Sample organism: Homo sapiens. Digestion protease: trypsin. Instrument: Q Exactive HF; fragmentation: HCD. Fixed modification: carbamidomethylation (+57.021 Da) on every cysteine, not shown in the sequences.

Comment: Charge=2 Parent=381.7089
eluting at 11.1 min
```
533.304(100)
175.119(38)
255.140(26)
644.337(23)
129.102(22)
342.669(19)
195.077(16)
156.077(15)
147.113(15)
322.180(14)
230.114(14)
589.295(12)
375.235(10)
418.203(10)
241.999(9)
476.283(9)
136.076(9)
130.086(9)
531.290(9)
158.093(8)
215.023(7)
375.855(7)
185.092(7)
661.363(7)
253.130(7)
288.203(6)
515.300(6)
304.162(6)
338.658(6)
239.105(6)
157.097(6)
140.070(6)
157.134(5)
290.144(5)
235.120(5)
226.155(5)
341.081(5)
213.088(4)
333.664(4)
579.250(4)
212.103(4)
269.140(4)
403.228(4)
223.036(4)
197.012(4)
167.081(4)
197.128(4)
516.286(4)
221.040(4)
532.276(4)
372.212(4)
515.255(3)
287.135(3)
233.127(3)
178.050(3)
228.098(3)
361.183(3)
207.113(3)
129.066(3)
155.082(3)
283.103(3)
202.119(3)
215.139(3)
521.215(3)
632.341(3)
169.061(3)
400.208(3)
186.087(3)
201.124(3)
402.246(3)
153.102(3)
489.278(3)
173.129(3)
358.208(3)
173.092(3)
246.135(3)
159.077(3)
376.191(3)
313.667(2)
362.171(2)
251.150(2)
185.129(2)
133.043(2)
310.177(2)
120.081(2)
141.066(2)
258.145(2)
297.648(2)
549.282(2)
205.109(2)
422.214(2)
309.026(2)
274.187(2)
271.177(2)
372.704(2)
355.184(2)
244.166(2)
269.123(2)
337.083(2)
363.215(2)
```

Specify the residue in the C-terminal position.
Arginine, symbol R.

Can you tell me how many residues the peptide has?
7 amino acid residues.

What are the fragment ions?
175.119 -> y1 | 288.203 -> y2 | 375.235 -> y3 | 476.283 -> y4 | 533.304 -> y5 | 661.363 -> y6 | 230.114 -> b2 | 287.135 -> b3 | 158.093 -> y1-17 | 271.177 -> y2-17 | 358.208 -> y3-17 | 644.337 -> y6-17 | 322.180 -> y6-18(2+) | 212.103 -> b2-18 | 213.088 -> b2-17 | 269.123 -> b3-18 | 202.119 -> a2 | 372.704 -> p-18(2+)

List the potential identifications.
TQGTSLR
Estimated probability: 0.99

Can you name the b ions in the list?
b2 and b3.

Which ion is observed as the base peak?
It is y5 at m/z 533.304: the last 5 residues (GTSLR), charge 1+.